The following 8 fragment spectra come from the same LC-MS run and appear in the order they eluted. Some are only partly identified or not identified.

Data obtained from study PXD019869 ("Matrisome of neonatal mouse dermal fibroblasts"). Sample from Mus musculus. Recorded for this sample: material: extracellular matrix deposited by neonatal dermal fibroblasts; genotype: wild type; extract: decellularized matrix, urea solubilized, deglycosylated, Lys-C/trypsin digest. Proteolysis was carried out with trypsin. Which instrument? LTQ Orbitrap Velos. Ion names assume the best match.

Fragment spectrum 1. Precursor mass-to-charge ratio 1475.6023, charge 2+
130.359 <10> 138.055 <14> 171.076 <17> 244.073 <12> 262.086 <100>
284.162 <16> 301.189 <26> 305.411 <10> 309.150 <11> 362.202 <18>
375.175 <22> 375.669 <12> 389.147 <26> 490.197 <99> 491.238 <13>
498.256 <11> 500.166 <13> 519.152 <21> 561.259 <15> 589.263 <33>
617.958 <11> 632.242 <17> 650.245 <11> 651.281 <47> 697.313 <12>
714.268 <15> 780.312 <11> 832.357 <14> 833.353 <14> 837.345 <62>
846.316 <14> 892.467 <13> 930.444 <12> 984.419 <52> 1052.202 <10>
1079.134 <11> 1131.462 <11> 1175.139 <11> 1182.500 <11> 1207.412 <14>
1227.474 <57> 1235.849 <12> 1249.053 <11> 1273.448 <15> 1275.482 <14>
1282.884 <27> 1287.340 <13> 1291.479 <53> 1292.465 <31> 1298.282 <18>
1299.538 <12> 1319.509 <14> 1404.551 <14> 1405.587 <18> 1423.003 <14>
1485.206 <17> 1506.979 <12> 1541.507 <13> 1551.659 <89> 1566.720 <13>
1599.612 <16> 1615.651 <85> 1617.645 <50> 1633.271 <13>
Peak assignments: y3 +NTK 362.20, y4 +E 491.24, y5 +C(+57.02) 651.28, y6 +E 780.31, y7 +G 837.35, y8 +F 984.42, y9 +M(+15.99) 1131.46, y10 +C(+57.02) 1291.48, y11 +I 1404.55, y13 +PN 1615.65, b2 +TC(+57.02) 262.09, b3 +I 375.18, b4 +D 490.20, b5 +V 589.26, b7 +NE 832.36, y10-CH4SO 1227.47, y10-H2O 1273.45, y13-CH4SO 1551.66, b2-H2O 244.07, int. C(+57.02)ID 389.15, int. NEC(+57.02)D 519.15, b7 isotope 833.35
Shortlist:
- TC(+57.02)IDVNEC(+57.02)DLNPNIC(+57.02)M(+15.99)FGEC(+57.02)ENTK via the M+1 peak (95%)
Modified residues: carbamidomethylation on C2, carbamidomethylation on C8, carbamidomethylation on C15, oxidation on M16 and carbamidomethylation on C20
Formula: C117H185N33O46S5
Calculated mass: 2948.1755 Da
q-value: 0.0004

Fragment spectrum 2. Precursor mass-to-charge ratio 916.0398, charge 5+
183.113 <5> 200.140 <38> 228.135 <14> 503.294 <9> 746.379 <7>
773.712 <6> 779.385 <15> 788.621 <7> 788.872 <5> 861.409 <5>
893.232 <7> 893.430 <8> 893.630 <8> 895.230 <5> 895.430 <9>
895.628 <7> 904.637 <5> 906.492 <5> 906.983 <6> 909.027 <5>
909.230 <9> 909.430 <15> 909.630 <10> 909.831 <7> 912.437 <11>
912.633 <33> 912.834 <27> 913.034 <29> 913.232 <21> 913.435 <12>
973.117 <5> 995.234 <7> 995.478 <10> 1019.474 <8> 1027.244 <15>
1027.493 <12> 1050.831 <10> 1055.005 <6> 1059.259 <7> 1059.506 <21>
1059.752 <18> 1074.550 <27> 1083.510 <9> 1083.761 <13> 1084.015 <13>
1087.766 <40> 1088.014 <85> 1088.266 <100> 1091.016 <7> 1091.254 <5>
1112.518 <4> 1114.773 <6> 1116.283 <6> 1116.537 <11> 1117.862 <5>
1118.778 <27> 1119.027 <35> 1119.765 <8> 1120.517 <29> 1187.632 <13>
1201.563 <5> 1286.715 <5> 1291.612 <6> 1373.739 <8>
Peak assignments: y4 503.29, y6 +QD 746.38, y7 +D 861.41, y11 1291.61, y19 2+ 1120.52, b2 +NL 228.14, b16 2+ 895.43, b20 3+ 779.39, a2 200.14, precursor-NH3 5+ 912.44, precursor-NH3 5+ isotope 912.63, precursor-NH3 5+ 2nd isotope 912.83, precursor-NH3 5+ 3rd isotope 913.03
Shortlist:
- NLN(+0.98)EQGLRDIANSPHELYRNNYATMRPDSTEIDQDTINR via the M+1 peak (20%)
- NLNEQGLRDIAN(+0.98)SPHELYRNNYATMRPDSTEIDQDTINR via the M+1 peak (20%)
- NLNEQGLRDIANSPHELYRN(+0.98)NYATMRPDSTEIDQDTINR via the M+1 peak (5%)
- NLNEQGLRDIANSPHELYRNNYATMRPDSTEIDQDTINR via the M+2 peak (5%)

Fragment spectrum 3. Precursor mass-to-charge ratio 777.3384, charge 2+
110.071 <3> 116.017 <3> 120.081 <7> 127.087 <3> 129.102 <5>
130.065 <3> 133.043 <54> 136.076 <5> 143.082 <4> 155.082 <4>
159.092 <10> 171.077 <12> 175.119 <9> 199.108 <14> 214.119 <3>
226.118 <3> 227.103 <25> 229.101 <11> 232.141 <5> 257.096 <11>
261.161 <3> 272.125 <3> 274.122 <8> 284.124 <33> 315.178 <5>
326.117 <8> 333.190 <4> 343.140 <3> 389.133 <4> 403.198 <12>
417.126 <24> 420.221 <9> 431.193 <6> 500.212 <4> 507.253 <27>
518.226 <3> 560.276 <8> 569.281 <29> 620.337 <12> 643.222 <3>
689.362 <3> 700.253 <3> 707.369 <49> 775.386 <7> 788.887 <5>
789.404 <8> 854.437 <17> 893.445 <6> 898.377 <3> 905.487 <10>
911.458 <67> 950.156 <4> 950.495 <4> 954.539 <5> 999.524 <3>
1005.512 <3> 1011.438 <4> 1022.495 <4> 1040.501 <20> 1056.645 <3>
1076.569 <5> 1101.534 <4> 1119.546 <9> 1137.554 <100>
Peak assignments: y1 +R 175.12, y2 +G 232.14, y3 +T 333.19, y4 +S 420.22, y5 +S 507.25, y6 +L 620.34, y7 +S 707.37, y8 +F 854.44, y9 +G 911.46, y10 +E 1040.50, y11 +P 1137.55, y11 2+ 569.28, b2 +C(+39.99)L 257.10, b3 +C(+57.02) 417.13, b5 +PE 643.22, y3-H2O 315.18, y4-NH3 403.20, y7-H2O 689.36, y9-H2O 893.45, y10-H2O 1022.50, y11-H2O 1119.55, y11-H2O 2+ 560.28, a1 116.02, a2 229.10, a3 389.13, int. PE-CO 199.11, int. PE 227.10, int. LC(+57.02) 274.12, int. PEG 284.12, int. PEGF 431.19, int. PEGFS 518.23, Imm-F 120.08, Imm-C(cam) 133.04
Shortlist:
- C(+39.99)LC(+57.02)PEGFSLSSTGR (75%)

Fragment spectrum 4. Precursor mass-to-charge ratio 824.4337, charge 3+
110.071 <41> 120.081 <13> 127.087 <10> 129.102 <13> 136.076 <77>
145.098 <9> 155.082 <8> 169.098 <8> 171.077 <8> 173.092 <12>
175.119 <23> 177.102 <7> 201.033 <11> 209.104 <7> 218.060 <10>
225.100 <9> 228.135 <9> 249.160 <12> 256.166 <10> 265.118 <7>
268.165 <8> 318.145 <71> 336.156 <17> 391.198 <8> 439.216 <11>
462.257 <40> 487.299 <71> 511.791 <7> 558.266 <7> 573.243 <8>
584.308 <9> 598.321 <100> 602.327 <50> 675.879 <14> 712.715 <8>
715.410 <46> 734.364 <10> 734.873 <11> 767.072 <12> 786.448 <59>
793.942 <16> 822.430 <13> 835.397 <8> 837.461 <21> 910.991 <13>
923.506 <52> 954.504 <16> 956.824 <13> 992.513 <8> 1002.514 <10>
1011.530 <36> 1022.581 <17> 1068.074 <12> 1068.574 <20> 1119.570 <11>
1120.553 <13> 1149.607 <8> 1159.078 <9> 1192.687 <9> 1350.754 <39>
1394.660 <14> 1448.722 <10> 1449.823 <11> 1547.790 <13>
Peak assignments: y1 +R 175.12, y4 +NVV 487.30, y5 +N(+0.98) 602.33, y6 +I 715.41, y7 +A 786.45, y8 +H 923.51, y8 2+ 462.26, y9 +V 1022.58, y9 2+ 511.79, y11 +GI 1192.69, y13 +GT 1350.75, y13 2+ 675.88, y14 +V 1449.82, y15 2+ +H 793.94, y16 2+ +S 837.46, y17 2+ +F 910.99, y18 2+ +S 954.50, y19 2+ +N 1011.53, y20 2+ +L 1068.07, y21 2+ +Y 1149.61, b2 +AT 173.09, b3 +Y 336.16, b10 1120.55, b14 1448.72, b15 +V 1547.79, b2-H2O 155.08, b3-H2O 318.15, a2 145.10, int. HA 209.10, int. SH 225.10, int. LN 228.14, int. TY 265.12, int. YLN 391.20, Imm-H 110.07, Imm-F 120.08, Imm-Y 136.08, y20 2+ isotope 1068.57
Shortlist:
- ATYLNSFSHVGTGIVHAIN(+0.98)NVVR via the M+1 peak (90%)
Modified residues: deamidation on N19
Formula: C110H172N32O33
Calculated mass: 2469.2765 Da

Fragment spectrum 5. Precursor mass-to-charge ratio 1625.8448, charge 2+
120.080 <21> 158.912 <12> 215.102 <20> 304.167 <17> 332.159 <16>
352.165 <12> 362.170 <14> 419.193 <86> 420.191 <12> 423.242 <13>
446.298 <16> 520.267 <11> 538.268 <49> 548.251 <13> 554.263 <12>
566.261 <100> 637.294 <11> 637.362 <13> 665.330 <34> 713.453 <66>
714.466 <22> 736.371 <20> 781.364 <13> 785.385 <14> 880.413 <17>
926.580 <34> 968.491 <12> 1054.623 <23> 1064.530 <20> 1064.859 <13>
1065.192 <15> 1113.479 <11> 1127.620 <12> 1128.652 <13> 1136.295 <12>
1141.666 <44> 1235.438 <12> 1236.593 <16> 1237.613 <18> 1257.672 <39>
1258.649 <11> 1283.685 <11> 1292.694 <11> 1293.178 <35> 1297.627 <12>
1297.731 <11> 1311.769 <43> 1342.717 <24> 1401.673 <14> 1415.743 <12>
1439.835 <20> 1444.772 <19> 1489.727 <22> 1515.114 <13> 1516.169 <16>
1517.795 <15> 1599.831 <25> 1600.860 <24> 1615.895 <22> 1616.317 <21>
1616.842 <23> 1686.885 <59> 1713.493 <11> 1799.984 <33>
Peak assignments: y4 446.30, y7 +PGI 713.45, y9 +GR 926.58, y10 +Q 1054.62, y11 +S 1141.67, y13 +GL 1311.77, y14 +Q 1439.84, y16 +SC(+57.02) 1686.89, y17 +I 1799.98, y21 2+ 1127.62, y25 2+ 1292.69, y27 2+ +FV 1415.74, y29 2+ +FG 1517.80, b2 +DV 215.10, b3 +F 362.17, b4 +G 419.19, b5 +F 566.26, b6 +V 665.33, b7 +A 736.37, b9 +GS 880.41, b12 +DQL 1236.59, y25-H2O 2+ 1283.69, b5-H2O 548.25, a5 538.27, precursor-NH3 2+ 1616.32, int. VFG 304.17, int. FGF 352.17, Imm-F 120.08
Shortlist:
- DVFGFVAGSDQLNVISC(+57.02)QGLSQGRPGISLVK via the M+2 peak (99%)
Modified residues: carbamidomethylation on C17
Formula: C142H230N40O45S
Calculated mass: 3247.6659 Da
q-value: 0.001

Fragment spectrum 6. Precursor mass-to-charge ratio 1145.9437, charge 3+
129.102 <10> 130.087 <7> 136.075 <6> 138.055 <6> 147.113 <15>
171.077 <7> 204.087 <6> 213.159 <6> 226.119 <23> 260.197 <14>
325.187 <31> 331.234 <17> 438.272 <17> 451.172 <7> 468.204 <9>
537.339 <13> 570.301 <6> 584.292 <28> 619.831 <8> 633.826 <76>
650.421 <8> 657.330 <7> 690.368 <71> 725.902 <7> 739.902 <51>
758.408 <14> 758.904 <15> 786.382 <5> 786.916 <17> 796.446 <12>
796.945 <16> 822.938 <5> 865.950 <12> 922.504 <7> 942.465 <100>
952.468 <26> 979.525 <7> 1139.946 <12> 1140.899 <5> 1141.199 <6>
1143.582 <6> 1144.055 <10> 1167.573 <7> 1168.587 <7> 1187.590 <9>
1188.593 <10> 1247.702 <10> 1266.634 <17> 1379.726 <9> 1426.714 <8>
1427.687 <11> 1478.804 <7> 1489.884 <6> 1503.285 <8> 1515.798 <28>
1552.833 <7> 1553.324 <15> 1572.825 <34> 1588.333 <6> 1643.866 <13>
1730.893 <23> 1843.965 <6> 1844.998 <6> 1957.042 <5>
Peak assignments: y1 +K 147.11, y2 +L 260.20, y3 +A 331.23, y14 1515.80, y14 2+ 758.41, y15 +G 1572.83, y15 2+ 786.92, y16 +A 1643.87, y17 +S 1730.89, y17 2+ 865.95, y18 +I 1843.97, y18 2+ 922.50, y19 +L 1957.04, b7 657.33, b8 +E 786.38, b10 +GV 942.47, b12 +PQ 1167.57, b12 2+ 584.29, b13 +V 1266.63, b13 2+ 633.83, b14 +L 1379.73, b14 2+ 690.37, b15 +V 1478.80, b15 2+ 739.90, b16 2+ +L 796.45, b30 2+ 1503.29, b31 2+ +V 1552.83, b32 2+ +A 1588.33, y1-H2O 129.10, y1-NH3 130.09, precursor-NH3 3+ 1139.95, int. VL 213.16, int. PQ 226.12, int. VPQ 325.19, int. PQVL 438.27, int. PQVLV 537.34, int. PQVLVL 650.42, y14 2+ isotope 758.90, b16 2+ isotope 796.95, b31 2+ isotope 1553.32
Shortlist:
- AGGSRVEEGVPQVLVLISAGPSSDEIRDSVVALK via the M+1 peak (90%)
Modified residues: none
Formula: C148H252N42O51
Calculated mass: 3433.8417 Da
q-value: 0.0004

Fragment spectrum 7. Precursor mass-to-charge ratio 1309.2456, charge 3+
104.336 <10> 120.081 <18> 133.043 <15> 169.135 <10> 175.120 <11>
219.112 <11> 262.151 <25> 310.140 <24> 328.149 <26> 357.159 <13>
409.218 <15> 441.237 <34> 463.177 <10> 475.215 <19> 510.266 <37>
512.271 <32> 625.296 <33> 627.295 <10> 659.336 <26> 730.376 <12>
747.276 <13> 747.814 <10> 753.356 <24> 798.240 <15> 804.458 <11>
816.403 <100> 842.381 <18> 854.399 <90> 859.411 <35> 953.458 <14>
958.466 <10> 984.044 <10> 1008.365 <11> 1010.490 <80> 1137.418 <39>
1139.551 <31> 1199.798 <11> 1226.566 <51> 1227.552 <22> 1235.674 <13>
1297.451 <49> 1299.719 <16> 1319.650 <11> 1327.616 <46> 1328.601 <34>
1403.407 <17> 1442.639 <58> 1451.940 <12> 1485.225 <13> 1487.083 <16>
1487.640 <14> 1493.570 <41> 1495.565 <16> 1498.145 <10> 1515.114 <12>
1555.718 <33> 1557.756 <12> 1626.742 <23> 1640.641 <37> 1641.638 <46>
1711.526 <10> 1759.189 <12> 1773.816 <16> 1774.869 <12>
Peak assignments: y1 +R 175.12, y2 +S 262.15, y3 +F 409.22, y4 +T 510.27, y5 +D 625.30, y6 +Q 753.36, y7 +T 854.40, y8 +V 953.46, y9 +G 1010.49, y10 +E 1139.55, y11 +S 1226.57, y12 +T 1327.62, y13 +D 1442.64, y14 +L 1555.72, y15 +A 1626.74, y16 +F 1773.82, b6 798.24, b8 +PL 1008.37, b9 +E 1137.42, b10 +C(+57.02) 1297.45, b12 +PV 1493.57, b13 +F 1640.64, a1 133.04, int. AF 219.11, int. PTE-H2O 310.14, int. PTE 328.15, int. C(+57.02)PV 357.16, int. PTEL 441.24, int. PTELA 512.27, int. PTELAF 659.34, Imm-F 120.08, b13 isotope 1641.64
Shortlist:
- C(+57.02)PC(+57.02)C(+57.02)YGPLEC(+57.02)PVFPTELAFALDTSEGVTQDTFSR via the M+1 peak (99%)
Modified residues: carbamidomethylation on C1, carbamidomethylation on C3, carbamidomethylation on C4 and carbamidomethylation on C10
Formula: C170H254N42O57S4
Calculated mass: 3923.7151 Da
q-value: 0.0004

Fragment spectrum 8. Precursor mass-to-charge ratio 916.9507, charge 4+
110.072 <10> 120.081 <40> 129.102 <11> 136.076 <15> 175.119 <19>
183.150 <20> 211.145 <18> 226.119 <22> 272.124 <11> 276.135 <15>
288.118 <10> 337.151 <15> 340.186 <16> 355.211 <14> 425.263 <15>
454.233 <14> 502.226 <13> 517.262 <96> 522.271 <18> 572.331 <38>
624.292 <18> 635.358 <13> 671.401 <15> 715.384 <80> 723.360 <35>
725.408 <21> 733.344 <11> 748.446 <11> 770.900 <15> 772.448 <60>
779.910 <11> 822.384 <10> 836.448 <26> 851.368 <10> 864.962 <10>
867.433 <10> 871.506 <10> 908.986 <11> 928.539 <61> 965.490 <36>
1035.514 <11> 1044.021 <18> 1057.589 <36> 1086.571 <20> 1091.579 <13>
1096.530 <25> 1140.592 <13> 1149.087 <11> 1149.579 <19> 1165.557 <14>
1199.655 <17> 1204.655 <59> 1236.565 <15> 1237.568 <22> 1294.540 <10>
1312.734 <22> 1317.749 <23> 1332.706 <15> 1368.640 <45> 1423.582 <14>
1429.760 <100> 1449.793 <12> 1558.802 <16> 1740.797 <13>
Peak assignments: y1 +R 175.12, y3 +HI 425.26, y4 +F 572.33, y5 +V 671.40, y6 +T 772.45, y7 +V 871.51, y8 +G 928.54, y9 +E 1057.59, y10 +F 1204.66, y12 +GA 1332.71, y13 +P 1429.76, y13 2+ 715.38, y14 +E 1558.80, y14 2+ 779.91, y16 2+ +GI 864.96, y19 2+ +ENN(+0.98) 1044.02, y21 2+ +PL 1149.09, b6 624.29, b7 +V 723.36, b8 +L 836.45, b9 +E 965.49, b10 +M 1096.53, b13 +SAN 1368.64, b14 2+ +P 733.34, y14-H2O 2+ 770.90, y19-NH3 2+ 1035.51, b11-H2O 1165.56, b12-NH3 1237.57, int. PL-CO 183.15, int. PL 211.15, int. PGA 226.12, int. GAF 276.14, int. PLE 340.19, int. NPLE 454.23, Imm-H 110.07, Imm-F 120.08, y21 2+ isotope 1149.58
Shortlist:
- GMNALHVLEMSANPLENN(+0.98)GIEPGAFEGVTVFHIR (80%)
- GMNALHVLEMSANPLEN(+0.98)NGIEPGAFEGVTVFHIR (15%)